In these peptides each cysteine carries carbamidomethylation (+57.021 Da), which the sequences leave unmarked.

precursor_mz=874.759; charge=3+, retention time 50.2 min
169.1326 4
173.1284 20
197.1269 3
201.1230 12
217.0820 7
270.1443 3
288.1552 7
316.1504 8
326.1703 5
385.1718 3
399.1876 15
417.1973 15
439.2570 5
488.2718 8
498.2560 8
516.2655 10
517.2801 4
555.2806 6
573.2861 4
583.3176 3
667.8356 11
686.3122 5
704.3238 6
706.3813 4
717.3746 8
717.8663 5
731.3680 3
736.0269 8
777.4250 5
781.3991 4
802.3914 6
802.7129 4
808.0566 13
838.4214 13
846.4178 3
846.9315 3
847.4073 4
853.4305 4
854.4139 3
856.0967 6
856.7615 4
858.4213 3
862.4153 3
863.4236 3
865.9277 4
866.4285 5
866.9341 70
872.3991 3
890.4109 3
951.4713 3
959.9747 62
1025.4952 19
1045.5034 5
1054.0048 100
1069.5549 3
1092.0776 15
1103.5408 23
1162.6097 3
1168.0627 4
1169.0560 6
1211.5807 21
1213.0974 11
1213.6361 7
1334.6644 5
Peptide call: SISEVGMWGNQVGDEGAKAFAEALR (99%)
Molecular formula: C113H176N32O38S; Theoretical neutral mass: 2621.2544 Da; Explained intensity: 80%; Bonds covered: 14 of 24; Neutral mass: 2621.255 Da; Order not shown by the fragments: S1-I2, G13-D14, E15-K18, F20-R25
Peak assignments: y(20)++ 1054.0048, y(17)++ 866.9341, y(18)++ 959.9747, y(21)++ 1103.5408, y(23)++ 1211.5807, a(2) 173.1284, y(19)++ 1025.4952, b(4)-H2O 399.1876, b(4) 417.1973, y(23)+++ 808.0566, y(16)++ 838.4214, b(2) 201.1230, y(13)++ 667.8356, b(5) 516.2655, y(14)++ 717.3746, int SEV 316.1504, b(5)-H2O 498.2560, a(5) 488.2718, int SE 217.0820, b(3) 288.1552, b(6)-H2O 555.2806, b(7) 704.3238, y(20)-NH3++ 1045.5034, b(7)-H2O 686.3122, y(7) 777.4250, y(13) 1334.6644, y(22)++ 1168.0627, y(15)++ 781.3991, b(6) 573.2861, y(6) 706.3813, y(18)-NH3++ 951.4713, b(8)-H2O 872.3991, y(17)-NH3++ 858.4213, b(8) 890.4109, y(11) 1162.6097, a(8) 862.4153, b(3)-H2O 270.1443

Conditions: Recorded for this sample: run type: standard. Frag. method: HCD. Material: synthetic peptides.